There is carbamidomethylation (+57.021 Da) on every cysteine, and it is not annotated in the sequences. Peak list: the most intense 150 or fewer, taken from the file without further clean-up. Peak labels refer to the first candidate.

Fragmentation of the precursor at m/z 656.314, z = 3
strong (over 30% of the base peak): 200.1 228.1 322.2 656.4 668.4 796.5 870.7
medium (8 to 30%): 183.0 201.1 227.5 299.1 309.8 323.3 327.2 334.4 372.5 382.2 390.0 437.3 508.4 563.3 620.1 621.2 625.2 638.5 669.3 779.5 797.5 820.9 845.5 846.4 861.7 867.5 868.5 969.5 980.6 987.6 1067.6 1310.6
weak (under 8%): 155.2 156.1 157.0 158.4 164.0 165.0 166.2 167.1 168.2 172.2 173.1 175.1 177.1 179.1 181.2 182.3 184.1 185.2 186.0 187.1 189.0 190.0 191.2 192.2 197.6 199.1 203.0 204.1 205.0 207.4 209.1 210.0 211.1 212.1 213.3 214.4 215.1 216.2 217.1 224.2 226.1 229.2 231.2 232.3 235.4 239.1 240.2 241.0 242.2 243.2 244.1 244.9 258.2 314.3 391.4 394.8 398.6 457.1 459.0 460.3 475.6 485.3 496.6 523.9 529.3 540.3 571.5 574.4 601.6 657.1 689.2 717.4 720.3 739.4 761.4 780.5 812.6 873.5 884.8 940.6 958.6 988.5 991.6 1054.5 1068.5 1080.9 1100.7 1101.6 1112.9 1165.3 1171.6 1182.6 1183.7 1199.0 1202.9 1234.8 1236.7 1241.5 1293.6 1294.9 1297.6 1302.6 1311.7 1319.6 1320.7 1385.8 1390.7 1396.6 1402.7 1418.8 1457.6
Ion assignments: 175.1 = y1; 322.2 = y2; 437.3 = y3; 508.4 = y4; 668.4 = y5; 796.5 = y6; 867.5 = y7; 980.6 = y8; 1067.6 = y9; 1182.6 = y10; 1310.6 = y11; 820.9 = y14^2; 870.7 = y15^2; 228.1 = b2; 327.2 = b3; 529.3 = b5; 987.6 = b9; 1100.7 = b10; 779.5 = y6-NH3; 1293.6 = y11-NH3; 861.7 = y15-H2O^2; 969.5 = b9-H2O; 200.1 = a2; 669.3 = y5+i; 780.5 = y6-NH3+i; 797.5 = y6+i; 868.5 = y7+i; 988.5 = b9+i; 1068.5 = y9+i; 1183.7 = y10+i; 1311.7 = y11+i
Call: NLVSDKQDSLAQCADFR
Confidence in the match: 0.99
Modified residues: only the fixed ones
Bonds covered: 14 of 16
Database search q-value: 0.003
From protein: Protein HIRA (HIRA, P54198)
Neutral mass: 1965.920 Da

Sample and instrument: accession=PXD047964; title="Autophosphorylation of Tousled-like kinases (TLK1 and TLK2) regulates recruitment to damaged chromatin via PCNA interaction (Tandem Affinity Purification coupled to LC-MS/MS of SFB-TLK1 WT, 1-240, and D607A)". The sample material stems from Homo sapiens. Conditions of this sample: strain: HEK293T; material: cells; treatment: tandem affinity purification with SFB-TLK1 bait; extract: streptavidin and S-protein affinity purified complexes. Peptides were generated by digestion with trypsin. The instrument was Orbitrap Fusion Lumos. The fragment scans are low resolution (about ±0.5 m/z).